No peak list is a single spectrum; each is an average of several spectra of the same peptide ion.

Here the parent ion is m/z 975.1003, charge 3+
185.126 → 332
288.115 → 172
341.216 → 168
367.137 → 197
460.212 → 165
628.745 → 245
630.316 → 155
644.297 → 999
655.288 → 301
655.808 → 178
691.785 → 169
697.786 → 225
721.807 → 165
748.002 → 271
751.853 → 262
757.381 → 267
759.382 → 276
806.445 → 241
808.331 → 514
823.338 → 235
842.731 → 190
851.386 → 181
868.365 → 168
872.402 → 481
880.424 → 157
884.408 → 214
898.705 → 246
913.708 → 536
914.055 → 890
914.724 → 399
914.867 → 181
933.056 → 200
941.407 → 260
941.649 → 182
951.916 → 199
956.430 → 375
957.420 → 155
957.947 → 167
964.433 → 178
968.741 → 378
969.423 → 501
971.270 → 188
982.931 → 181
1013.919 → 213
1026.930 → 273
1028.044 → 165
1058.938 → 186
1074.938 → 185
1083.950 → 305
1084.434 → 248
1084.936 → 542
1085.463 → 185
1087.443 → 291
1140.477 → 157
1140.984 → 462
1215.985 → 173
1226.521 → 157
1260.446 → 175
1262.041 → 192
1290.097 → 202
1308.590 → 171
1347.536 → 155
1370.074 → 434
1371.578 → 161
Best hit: AISEGWLDSSYVNSGVNGSVEDDEHEK
ID confidence: very likely
Chemical formula: C123H183N33O50 | Share of listed intensity explained: 44% | Stretches of unproven order: A1-I2, S3-E4, G5-W6, S10-V12, N13-G18, S19-K27
Assignments: 185.126 [b(2)]; 644.297 [b(6)]; 757.381 [b(7)]; 808.331 [y(15)^2]; 872.402 [b(8)]; 913.708 [y(25)^3]; 914.055 [y(25)^3+i]; 941.407 [b(9)-H2O]; 969.423 [precursor-NH3^3]; 982.931 [y(18)^2]; 1074.938 [y(20)-H2O^2]; 1083.950 [y(20)^2]; 1084.434 [y(20)^2+i]; 1084.936 [y(20)^2+2i]; 1087.443 [y(9)]; 1140.477 [y(21)^2]; 1262.041 [y(23)^2]; 1308.590 [b(12)]; 1370.074 [y(25)^2]

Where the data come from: This sample is of Zea mays origin. Dissociation method: CID.